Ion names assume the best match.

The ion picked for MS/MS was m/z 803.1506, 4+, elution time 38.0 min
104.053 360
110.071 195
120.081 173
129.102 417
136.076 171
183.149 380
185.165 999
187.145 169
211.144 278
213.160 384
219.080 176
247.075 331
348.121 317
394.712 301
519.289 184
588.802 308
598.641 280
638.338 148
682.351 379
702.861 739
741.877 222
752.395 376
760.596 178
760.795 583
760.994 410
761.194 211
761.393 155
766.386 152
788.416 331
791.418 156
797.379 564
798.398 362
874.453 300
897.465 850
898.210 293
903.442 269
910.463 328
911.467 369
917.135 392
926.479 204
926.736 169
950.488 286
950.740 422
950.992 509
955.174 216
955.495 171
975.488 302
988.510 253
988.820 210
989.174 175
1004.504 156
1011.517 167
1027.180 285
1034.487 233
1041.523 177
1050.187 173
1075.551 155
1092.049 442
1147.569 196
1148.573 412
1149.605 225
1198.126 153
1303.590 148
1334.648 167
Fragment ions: immonium M 104.053; immonium H 110.071; y(1)-H2O 129.102; a(2) 219.080; b(2) 247.075; b(3) 348.121; y(7)^2 394.712; y(16)^3 598.641; y(7) 788.416; y(14)^2 791.418; y(16)^2 897.465; y(8) 903.442; y(24)^3 917.135; y(26)^3 988.510; y(9) 1034.487; y(19)^2 1075.551; y(10) 1147.569; b(11) 1303.590
Call: MDTIEDLNKENIPDHLAIIMDGNGRWAK
Confidence: very likely, 90%
Other possibilities: n/a
Mods: none | Formula: C138H221N39O45S2 | Calculated monoisotopic mass: 3208.5645 Da | Precursor mass error: +2.7 ppm | Intensity explained: 28% | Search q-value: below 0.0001 | Source protein: Isoprenyl transferase (Celly_1945, F0RD66) | Organism: Cellulophaga lytica | Order not shown by the fragments: M1-D2, E5-K9, E10-N11, P13-D14, H15-I18, G22-K28

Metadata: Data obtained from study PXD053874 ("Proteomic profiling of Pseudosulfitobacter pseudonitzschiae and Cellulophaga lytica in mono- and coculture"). Organisms in this study: Cellulophaga lytica and Pseudosulfitobacter pseudonitzschiae. Sample details: material: cells from agar colonies; medium: RMAR agar (1.2% agar). The protease used was trypsin. Spectra were acquired by HCD fragmentation; the instrument was Orbitrap Exploris 480.